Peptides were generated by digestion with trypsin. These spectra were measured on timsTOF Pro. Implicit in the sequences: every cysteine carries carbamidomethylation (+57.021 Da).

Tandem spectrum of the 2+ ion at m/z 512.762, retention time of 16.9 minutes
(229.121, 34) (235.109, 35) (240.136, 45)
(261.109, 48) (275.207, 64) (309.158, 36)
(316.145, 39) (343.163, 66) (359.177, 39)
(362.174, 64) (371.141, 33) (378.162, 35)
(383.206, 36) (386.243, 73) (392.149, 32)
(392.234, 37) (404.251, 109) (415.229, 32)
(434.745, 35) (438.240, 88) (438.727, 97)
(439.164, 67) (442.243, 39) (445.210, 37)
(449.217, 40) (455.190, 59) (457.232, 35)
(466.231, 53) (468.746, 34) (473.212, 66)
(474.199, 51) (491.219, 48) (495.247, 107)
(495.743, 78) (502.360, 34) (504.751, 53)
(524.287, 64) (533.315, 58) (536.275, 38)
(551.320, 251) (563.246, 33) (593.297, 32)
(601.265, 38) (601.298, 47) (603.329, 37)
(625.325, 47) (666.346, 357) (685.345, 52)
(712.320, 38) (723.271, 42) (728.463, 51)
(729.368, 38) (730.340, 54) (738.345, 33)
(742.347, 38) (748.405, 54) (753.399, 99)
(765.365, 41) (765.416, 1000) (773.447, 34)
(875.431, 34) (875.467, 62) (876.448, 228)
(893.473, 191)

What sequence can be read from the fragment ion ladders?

Taking the precursor at m/z 512.762 with its charge of 2+, we get a neutral mass of 1023.509 Da.

y ions, from the C-terminus, starting at water plus a proton (19.018):
y2 275.207: +256.189 = maybe K + K
y3 404.251: +129.044 = E
y4 551.320: +147.069 = F
y5 666.346: +115.026 = D
y6 765.416: +99.070 = V
y7 893.473: +128.057 = Q
From the last y ion to the whole peptide (MH+): 131.04 = M

Series: b; read from: N-terminus; start: a proton (1.007):
b? 359.177: +358.170 = a gap of unknown composition
b? 474.199: +115.022 = D

That gives MQVDFE[256.189 Da]; these steps do not settle the rest.

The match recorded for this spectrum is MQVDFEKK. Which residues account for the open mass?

256.189 = KK (calculated 256.190)
Calculated mass 1023.506 Da; observed 1023.509 Da.

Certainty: 99%
Fragment ions: 275.207 is y2, 343.163 is internal QVD, 359.177 is b3, 362.174 is internal VDF, 383.206 is y6++, 386.243 is y3-H2O, 404.251 is y3, 438.240 is y7-H2O++, 438.727 is y7-NH3++, 474.199 is b4, 533.315 is y4-H2O, 551.320 is y4, 666.346 is y5, 765.416 is y6, 875.467 is y7-H2O, 876.448 is y7-NH3, 893.473 is y7